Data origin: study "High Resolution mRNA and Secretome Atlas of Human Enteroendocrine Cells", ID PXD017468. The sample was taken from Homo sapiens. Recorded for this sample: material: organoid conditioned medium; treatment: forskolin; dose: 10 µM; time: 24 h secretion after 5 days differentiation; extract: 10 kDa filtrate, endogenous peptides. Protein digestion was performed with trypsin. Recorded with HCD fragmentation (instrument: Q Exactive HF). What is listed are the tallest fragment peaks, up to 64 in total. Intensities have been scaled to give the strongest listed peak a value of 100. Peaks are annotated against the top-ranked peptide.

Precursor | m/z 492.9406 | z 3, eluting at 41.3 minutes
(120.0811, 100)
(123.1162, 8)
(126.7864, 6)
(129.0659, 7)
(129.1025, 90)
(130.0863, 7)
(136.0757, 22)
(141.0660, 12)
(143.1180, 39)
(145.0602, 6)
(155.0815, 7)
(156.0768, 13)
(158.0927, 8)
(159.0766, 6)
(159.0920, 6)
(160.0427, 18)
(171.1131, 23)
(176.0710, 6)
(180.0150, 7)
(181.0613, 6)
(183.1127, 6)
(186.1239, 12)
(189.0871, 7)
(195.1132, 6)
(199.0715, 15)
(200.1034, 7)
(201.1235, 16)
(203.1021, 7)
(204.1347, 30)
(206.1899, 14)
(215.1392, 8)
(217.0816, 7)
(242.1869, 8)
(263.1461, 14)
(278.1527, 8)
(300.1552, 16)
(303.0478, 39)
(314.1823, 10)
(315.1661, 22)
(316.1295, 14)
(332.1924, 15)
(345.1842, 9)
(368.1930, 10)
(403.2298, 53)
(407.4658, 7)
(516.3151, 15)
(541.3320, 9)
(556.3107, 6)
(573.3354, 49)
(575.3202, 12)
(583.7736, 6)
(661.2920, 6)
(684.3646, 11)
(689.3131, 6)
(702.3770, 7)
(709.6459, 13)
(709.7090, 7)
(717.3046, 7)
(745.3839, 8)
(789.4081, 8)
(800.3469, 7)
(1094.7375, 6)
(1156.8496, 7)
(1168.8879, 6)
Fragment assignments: Imm-F (120.0811), y1-H2O (129.1025), y1-NH3 (130.0863), y2-H2O (186.1239), y2 (204.1347), b2 (242.1869), internal GLE (300.1552), y3-H2O (314.1823), y3-NH3 (315.1661), y3 (332.1924), y4 (403.2298), y5 (516.3151), b5 (541.3320), y6-NH3 (556.3107), y6 (573.3354), y7-H2O (684.3646), y7 (702.3770), y8 (789.4081)
Match: IKGLEFSEGLAQGK
P(correct): 99%
Alternative assignments: -
Modified residues: none; Molecular formula: C66H109N17O21; Calculated monoisotopic mass: 1475.7984 Da; Mass error: +1.1 ppm; Matched intensity: 49%; Cleavages seen: 9 of 13; Organism: Homo sapiens